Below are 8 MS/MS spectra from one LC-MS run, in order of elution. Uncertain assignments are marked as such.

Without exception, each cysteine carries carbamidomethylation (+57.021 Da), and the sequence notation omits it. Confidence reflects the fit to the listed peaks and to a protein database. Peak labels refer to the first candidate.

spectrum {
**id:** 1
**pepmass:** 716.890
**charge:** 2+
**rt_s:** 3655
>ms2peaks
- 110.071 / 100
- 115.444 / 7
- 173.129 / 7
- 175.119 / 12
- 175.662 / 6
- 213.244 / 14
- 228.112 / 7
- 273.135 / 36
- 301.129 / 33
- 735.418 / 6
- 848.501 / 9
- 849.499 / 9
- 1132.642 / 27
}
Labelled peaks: 110.071 is immonium H; 175.119 is y1; 273.135 is a2; 301.129 is b2; 735.418 is y7; 848.501 is y8; 849.499 is y8 M+1; 1132.642 is y11
Suggested sequence: HYNAVIFATGAIR
Estimated probability: 90%

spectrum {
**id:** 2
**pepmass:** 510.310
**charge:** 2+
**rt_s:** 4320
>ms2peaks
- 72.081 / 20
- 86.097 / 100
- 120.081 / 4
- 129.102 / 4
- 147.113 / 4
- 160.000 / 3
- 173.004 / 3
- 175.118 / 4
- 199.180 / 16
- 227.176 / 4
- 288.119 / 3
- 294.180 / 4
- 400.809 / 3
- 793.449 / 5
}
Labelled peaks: 72.081 is immonium V; 86.097 is immonium L/I; 120.081 is immonium F; 129.102 is y1-18; 147.113 is y1; 199.180 is a2; 227.176 is b2; 288.119 is internal TEG; 294.180 is y2; 793.449 is y7
Suggested sequence: ILTEGVLFK
Estimated probability: 90%

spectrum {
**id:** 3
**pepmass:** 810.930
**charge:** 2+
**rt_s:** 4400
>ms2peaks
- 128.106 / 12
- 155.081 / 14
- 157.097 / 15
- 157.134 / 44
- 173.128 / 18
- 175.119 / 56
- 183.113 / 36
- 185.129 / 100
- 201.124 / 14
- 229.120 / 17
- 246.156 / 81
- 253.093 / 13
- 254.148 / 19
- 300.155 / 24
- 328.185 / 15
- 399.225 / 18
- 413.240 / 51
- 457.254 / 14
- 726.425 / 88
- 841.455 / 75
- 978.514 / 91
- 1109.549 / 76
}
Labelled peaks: 155.081 is internal GP; 157.134 is a2; 175.119 is y1; 185.129 is b2; 201.124 is internal LD-28; 229.120 is internal LD; 253.093 is internal HD; 300.155 is internal ALD; 328.185 is internal LDV; 399.225 is internal ALDV; 413.240 is b4; 457.254 is y5; 726.425 is y8; 841.455 is y9; 978.514 is y10; 1109.549 is y11
Suggested sequence: LALDVMHDGLVAGGPR
Estimated probability: 99%

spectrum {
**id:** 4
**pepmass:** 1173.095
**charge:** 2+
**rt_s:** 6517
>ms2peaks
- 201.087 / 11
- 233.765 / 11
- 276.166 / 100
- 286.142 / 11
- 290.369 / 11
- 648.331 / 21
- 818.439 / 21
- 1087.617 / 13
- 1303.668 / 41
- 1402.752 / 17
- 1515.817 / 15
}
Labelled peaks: 201.087 is b2; 276.166 is y2; 286.142 is internal DGI; 648.331 is y6; 818.439 is y8; 1087.617 is y11; 1303.668 is y13; 1402.752 is y14; 1515.817 is y15
Suggested sequence: AEQSLDDALVTDGIVGISGIDTR
Estimated probability: 90%

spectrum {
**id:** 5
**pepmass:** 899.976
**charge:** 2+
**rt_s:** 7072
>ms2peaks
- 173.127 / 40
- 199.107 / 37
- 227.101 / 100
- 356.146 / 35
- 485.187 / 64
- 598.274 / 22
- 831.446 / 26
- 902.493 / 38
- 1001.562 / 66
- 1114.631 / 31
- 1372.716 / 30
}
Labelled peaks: 173.127 is a2; 199.107 is internal PE-28; 227.101 is internal PE; 831.446 is y7; 902.493 is y8; 1001.562 is y9; 1114.631 is y10; 1372.716 is y12
Suggested sequence: TVPEEEIVATLIEEAR
Estimated probability: 90%

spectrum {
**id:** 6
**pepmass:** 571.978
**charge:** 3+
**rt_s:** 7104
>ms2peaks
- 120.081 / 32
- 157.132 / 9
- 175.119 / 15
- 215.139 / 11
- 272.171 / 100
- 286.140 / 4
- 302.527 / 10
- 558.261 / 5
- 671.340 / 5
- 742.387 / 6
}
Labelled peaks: 120.081 is immonium F; 175.119 is y1; 215.139 is a2; 272.171 is y2; 286.140 is internal LDG; 558.261 is y5; 671.340 is y6; 742.387 is y7
Suggested sequence: ELALDGLFIAIGNDPR
Estimated probability: 90%

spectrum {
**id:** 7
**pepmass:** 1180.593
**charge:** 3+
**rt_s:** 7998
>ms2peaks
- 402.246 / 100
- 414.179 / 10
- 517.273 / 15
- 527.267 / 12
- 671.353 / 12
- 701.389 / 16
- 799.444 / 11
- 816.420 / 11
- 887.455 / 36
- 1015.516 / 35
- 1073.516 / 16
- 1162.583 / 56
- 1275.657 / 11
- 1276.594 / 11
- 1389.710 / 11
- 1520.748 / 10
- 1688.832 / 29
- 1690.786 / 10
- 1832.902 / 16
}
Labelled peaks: 402.246 is y4; 414.179 is internal PAMN; 517.273 is y5; 527.267 is internal PAMNL; 671.353 is internal PNNVFV; 701.389 is y7; 816.420 is y8; 887.455 is y9; 1015.516 is y10; 1073.516 is b9; 1162.583 is y11; 1275.657 is y12; 1389.710 is y13; 1520.748 is y14; 1688.832 is y16; 1832.902 is y18
Suggested sequence: DLYEKPNNVFVAGFIGSPAMNLFQADLADGGIR
Estimated probability: 90%

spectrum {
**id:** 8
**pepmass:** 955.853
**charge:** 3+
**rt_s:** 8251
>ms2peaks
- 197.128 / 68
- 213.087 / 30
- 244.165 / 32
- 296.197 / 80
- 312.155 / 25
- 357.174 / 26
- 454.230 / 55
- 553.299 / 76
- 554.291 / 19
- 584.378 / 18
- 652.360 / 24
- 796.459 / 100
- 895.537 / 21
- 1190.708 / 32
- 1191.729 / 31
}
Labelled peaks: 244.165 is y2; 296.197 is internal PVV; 312.155 is internal DPV; 454.230 is internal PDLQ; 553.299 is internal PDLQV; 584.378 is y5; 796.459 is y7; 895.537 is y8; 1190.708 is y11
Suggested sequence: GFQQGIFVAEEIAGLDPVVVPDLQVPK
Estimated probability: 60%

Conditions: Sample source (organism): Microbacterium sp. LEw-1055. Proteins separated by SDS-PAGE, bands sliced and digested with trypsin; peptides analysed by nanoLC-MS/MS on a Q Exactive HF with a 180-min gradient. Recorded for this sample: strain: Viu22. Digest: trypsin. MS/MS acquired on Q Exactive HF.